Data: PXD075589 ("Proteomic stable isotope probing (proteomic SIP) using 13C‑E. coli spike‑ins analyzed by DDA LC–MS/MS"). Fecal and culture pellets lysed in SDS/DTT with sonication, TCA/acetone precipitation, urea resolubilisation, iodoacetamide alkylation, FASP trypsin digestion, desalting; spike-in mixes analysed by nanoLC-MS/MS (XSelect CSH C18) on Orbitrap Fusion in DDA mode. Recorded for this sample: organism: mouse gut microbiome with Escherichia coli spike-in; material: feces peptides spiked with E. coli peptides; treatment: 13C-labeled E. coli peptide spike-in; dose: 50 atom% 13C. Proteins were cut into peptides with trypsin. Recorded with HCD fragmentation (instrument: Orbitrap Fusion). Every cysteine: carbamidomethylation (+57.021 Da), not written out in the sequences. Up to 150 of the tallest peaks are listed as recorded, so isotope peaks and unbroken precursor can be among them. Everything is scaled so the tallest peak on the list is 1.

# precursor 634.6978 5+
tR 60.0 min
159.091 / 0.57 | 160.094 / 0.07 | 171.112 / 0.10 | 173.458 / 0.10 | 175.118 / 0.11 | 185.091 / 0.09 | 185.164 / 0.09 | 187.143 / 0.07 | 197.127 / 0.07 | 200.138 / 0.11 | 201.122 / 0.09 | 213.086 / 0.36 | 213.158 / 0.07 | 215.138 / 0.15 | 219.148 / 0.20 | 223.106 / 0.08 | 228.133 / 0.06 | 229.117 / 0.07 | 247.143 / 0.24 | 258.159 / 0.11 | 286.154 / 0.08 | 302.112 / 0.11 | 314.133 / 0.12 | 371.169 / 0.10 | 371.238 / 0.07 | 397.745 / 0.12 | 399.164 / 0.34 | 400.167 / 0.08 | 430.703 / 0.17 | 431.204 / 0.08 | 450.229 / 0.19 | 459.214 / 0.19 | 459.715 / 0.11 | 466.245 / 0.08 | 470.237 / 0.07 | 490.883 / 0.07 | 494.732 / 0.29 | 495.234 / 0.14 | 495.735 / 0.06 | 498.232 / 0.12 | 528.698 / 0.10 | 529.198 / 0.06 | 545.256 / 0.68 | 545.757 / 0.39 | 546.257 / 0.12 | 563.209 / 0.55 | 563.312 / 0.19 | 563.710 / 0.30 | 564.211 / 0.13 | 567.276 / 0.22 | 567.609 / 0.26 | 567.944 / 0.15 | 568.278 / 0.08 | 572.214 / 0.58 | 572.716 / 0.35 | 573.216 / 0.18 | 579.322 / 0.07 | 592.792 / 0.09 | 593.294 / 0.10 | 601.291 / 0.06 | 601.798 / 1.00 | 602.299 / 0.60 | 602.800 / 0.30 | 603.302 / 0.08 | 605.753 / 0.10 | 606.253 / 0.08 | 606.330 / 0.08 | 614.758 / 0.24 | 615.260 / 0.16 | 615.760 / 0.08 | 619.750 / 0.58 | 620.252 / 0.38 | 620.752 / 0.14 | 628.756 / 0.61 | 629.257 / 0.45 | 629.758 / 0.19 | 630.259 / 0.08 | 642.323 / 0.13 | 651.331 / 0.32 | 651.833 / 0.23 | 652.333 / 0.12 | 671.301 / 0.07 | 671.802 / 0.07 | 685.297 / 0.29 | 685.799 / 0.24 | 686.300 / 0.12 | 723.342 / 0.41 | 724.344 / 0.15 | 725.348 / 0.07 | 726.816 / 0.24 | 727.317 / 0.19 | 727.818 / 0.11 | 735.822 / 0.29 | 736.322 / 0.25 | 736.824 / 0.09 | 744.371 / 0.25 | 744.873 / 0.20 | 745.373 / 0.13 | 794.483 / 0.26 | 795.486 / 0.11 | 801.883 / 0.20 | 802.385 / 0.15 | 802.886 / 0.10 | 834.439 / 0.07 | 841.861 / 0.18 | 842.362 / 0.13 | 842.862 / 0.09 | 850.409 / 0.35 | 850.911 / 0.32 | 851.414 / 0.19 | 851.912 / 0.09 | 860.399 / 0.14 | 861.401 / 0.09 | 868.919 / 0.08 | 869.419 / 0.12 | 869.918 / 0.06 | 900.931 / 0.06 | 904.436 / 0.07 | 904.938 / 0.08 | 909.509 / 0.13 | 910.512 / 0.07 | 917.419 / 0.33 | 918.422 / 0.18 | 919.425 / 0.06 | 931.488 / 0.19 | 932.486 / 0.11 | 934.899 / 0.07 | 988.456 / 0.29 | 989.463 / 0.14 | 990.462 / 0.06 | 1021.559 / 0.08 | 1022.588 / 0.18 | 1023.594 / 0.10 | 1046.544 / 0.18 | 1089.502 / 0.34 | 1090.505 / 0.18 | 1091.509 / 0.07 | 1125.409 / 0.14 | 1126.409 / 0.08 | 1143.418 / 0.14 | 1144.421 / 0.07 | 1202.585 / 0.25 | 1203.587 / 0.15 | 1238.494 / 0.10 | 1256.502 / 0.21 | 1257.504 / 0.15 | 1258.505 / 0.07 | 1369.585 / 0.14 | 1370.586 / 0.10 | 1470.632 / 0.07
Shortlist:
1. DGSFHHTCGGSLITPDWVLTAGHCISTSR, probability 99%
Mods: only the fixed ones; Matched intensity: 84%
Peak identities:
* 159.09 = imm(W)
* 160.09 = imm(W) isotope
* 175.12 = y1
* 185.09 = int(PD-CO)
* 185.16 = int(VL-CO)
* 187.14 = int(IT-CO)
* 197.13 = int(IT-H2O)
* 201.12 = int(SL)
* 213.09 = int(PD)
* 213.16 = int(VL)
* 215.14 = int(IT)
* 258.16 = int(WV-CO)
* 286.15 = int(WV)
* 302.11 = int(DW)
* 314.13 = int(TPD)
* 399.16 = int(PDW)
* 400.17 = int(PDW) isotope
* 430.70 = y7^2+
* 431.20 = y7^2+ isotope
* 450.23 = y4
* 459.21 = y8^2+
* 459.72 = y8^2+ isotope
* 490.88 = b14^3+
* 494.73 = y9^2+
* 495.23 = y9^2+ isotope
* 495.74 = y9^2+ 2nd isotope
* 498.23 = int(PDWV)
* 528.70 = b10^2+
* 529.20 = b10^2+ isotope
* 545.26 = y10^2+
* 545.76 = y10^2+ isotope
* 546.26 = y10^2+ 2nd isotope
* 563.21 = b11-H2O^2+
* 563.31 = y5
* 563.71 = b11-H2O^2+ isotope
* 564.21 = b11-H2O^2+ 2nd isotope
* 567.28 = y15^3+
* 567.61 = y15^3+ isotope
* 567.94 = y15^3+ 2nd isotope
* 568.28 = y15^3+ 3rd isotope
* 572.21 = b11^2+
* 572.72 = b11^2+ isotope
* 573.22 = b11^2+ 2nd isotope
* 592.79 = y11-H2O^2+
* 593.29 = y11-H2O^2+ isotope
* 601.80 = y11^2+
* 602.30 = y11^2+ isotope
* 602.80 = y11^2+ 2nd isotope
* 603.30 = y11^2+ 3rd isotope
* 619.75 = b12-H2O^2+
* 620.25 = b12-H2O^2+ isotope
* 620.75 = b12-H2O^2+ 2nd isotope
* 628.76 = b12^2+
* 629.26 = b12^2+ isotope
* 629.76 = b12^2+ 2nd isotope
* 630.26 = b12^2+ 3rd isotope
* 642.32 = y12-H2O^2+
* 651.33 = y12^2+
* 651.83 = y12^2+ isotope
* 652.33 = y12^2+ 2nd isotope
* 685.30 = b13^2+
* 685.80 = b13^2+ isotope
* 686.30 = b13^2+ 2nd isotope
* 723.34 = y6
* 724.34 = y6 isotope
* 725.35 = y6 2nd isotope
* 726.82 = b14-H2O^2+
* 727.32 = b14-H2O^2+ isotope
* 727.82 = b14-H2O^2+ 2nd isotope
* 735.82 = b14^2+
* 736.32 = b14^2+ isotope
* 736.82 = b14^2+ 2nd isotope
* 744.37 = y13^2+
* 744.87 = y13^2+ isotope
* 745.37 = y13^2+ 2nd isotope
* 801.88 = y14^2+
* 802.39 = y14^2+ isotope
* 802.89 = y14^2+ 2nd isotope
* 841.86 = b16^2+
* 842.36 = b16^2+ isotope
* 842.86 = b16^2+ 2nd isotope
* 850.41 = y15^2+
* 850.91 = y15^2+ isotope
* 851.41 = y15^2+ 2nd isotope
* 851.91 = y15^2+ 3rd isotope
* 860.40 = y7
* 861.40 = y7 isotope
* 900.93 = y16^2+
* 917.42 = y8
* 918.42 = y8 isotope
* 919.43 = y8 2nd isotope
* 934.90 = b17^2+
* 988.46 = y9
* 989.46 = y9 isotope
* 990.46 = y9 2nd isotope
* 1089.50 = y10
* 1090.51 = y10 isotope
* 1091.51 = y10 2nd isotope
* 1125.41 = b11-H2O
* 1126.41 = b11-H2O isotope
* 1143.42 = b11
* 1144.42 = b11 isotope
* 1202.59 = y11
* 1203.59 = y11 isotope
* 1238.49 = b12-H2O
* 1256.50 = b12
* 1257.50 = b12 isotope
* 1258.51 = b12 2nd isotope
* 1369.59 = b13
* 1370.59 = b13 isotope
* 1470.63 = b14